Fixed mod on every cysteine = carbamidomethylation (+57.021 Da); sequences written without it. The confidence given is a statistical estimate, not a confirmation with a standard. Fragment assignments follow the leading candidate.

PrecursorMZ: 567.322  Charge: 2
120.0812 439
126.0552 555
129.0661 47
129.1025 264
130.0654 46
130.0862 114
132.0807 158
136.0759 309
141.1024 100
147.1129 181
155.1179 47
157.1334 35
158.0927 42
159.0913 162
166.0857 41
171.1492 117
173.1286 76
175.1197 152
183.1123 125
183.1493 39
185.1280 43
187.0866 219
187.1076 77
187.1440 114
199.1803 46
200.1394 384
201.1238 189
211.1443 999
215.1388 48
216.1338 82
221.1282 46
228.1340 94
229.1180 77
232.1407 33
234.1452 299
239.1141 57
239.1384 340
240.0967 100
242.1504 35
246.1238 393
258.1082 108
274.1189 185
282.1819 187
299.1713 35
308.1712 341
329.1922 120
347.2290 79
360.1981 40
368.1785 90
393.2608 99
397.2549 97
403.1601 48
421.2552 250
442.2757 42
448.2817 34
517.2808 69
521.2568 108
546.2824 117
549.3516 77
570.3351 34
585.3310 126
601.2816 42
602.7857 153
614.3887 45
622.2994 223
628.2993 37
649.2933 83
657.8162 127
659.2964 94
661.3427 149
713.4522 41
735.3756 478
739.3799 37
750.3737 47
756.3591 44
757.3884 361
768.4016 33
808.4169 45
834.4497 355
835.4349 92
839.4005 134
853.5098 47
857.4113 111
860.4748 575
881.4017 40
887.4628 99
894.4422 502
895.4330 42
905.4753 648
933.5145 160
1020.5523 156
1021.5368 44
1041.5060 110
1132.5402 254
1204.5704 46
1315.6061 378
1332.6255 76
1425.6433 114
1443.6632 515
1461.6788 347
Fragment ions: y1 +R at 175.1197, y5 at 622.2994, y6 +I at 735.3756, y7 +V at 834.4497, y8 +V at 933.5145, y9 +S at 1020.5523, b2 +IS at 201.1238, y1-NH3 at 158.0927, b2-H2O at 183.1123, b3-H2O at 282.1819, a2 at 173.1286, immonium F at 120.0812
Likeliest peptide: ISVVINDAFR
Confidence: very strong
Alternative assignments: nothing close
Monoisotopic mass: 1132.6241 Da
Bonds covered: 6 of 9
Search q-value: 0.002
Order not shown by the fragments: N6-F9

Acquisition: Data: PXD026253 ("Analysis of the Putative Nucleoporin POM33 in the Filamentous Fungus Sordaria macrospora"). The sample originates from Sordaria macrospora. Recorded for this sample: material: mycelium; medium: biomalt maize medium (BMM), liquid; time: 3 days growth; extract: anti-TagRFP-T pulldown, in-gel tryptic digest. Digestion enzyme: trypsin. The instrument in this experiment was Q Exactive HF. Peaks come from MaxQuant's processed lists, in which most multiply charged fragments are given as 1+.